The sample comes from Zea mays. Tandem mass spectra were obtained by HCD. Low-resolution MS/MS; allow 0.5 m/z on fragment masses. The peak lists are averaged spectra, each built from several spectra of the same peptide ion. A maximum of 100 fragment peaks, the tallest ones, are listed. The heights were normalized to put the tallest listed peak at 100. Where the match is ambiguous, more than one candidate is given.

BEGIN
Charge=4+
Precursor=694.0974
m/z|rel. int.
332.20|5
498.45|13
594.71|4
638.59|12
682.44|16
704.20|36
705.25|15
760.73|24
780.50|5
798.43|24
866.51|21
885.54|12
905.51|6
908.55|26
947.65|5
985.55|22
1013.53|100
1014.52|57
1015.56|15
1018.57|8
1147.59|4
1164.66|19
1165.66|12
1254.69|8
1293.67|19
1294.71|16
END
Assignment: RYQSFDSEIGALIEAGKGDFEALEK, strong
PTMs: none
Formula: C123H189N31O42
Explained intensity: 80%
Bond coverage: 7 of 24
Residues the ladder does not order: R1-F5, D6-E8, I9-A11, A15-K17, G18-K25
Fragment assignments: 908.55 [y8] | 1164.66 [y11] | 1293.67 [y12] | 704.20 [y13++] | 760.73 [y14++] | 682.44 [b5] | 1013.53 [b8] | 1254.69 [b11] | 1018.57 [y9-H2O] | 1147.59 [y11-NH3] | 638.59 [y12-H2O++] | 780.50 [b6-NH3] | 866.51 [b7-H2O] | 498.45 [b8-H2O++] | 985.55 [a8] | 1014.52 [b8 13C] | 1294.71 [y12 13C]